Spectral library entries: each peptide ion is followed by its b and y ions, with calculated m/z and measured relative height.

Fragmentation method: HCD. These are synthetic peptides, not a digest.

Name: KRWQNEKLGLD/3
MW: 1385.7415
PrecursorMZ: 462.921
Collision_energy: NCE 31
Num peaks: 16
134.045 100 y1
236.145 11 b3++
247.129 18 y2
285.203 9 b2
421.717 11 b6++
471.283 10 b3
485.764 22 b7++
542.307 24 b8++
545.329 19 y5
570.817 53 b9++
599.341 13 b4
627.359 23 b10++
629.831 16 y10++
674.372 11 y6
788.415 11 y7
842.427 46 b6

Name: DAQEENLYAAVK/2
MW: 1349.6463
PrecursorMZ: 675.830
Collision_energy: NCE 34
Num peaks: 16
147.113 75 y1
187.071 100 b2
246.181 51 y2
315.130 49 b3
317.218 66 y3
388.255 93 y4
444.173 20 b4
551.319 82 y5
573.215 3 b5
664.403 29 y6
687.258 2 b6
778.446 43 y7
800.342 6 b7
907.488 49 y8
1036.531 55 y9
1164.589 5 y10

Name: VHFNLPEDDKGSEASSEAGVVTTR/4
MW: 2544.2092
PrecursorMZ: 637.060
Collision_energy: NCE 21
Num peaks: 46
175.119 2 y1
237.135 6 b2
238.645 7 y4++
276.167 7 y2
288.179 7 y5++
316.690 4 y6++
352.208 10 y7++
354.695 1 b6++
377.214 41 y3
384.203 1 b3
416.730 1 y8++
419.216 1 b7++
460.246 3 y9++
476.283 95 y4
498.246 2 b4
513.907 5 b14+++
534.243 1 b9++
542.918 5 b15+++
575.351 20 y5
598.291 1 b10++
611.330 17 b5
614.943 10 b17+++
632.373 100 y6
638.622 17 b18+++
645.636 2 y19+++
657.629 19 b19+++
670.318 3 b12++
690.652 7 b20+++
703.410 37 y7
723.675 2 b21+++
734.839 9 b13++
757.357 3 b22+++
770.357 22 b14++
813.873 28 b15++
832.452 5 y8
837.425 2 b7
854.903 1 y17++
857.389 17 b16++
919.484 2 y9
921.911 61 b17++
952.452 2 b8
957.429 12 b18++
967.951 3 y19++
985.940 65 b19++
1035.474 14 b20++
1067.479 1 b9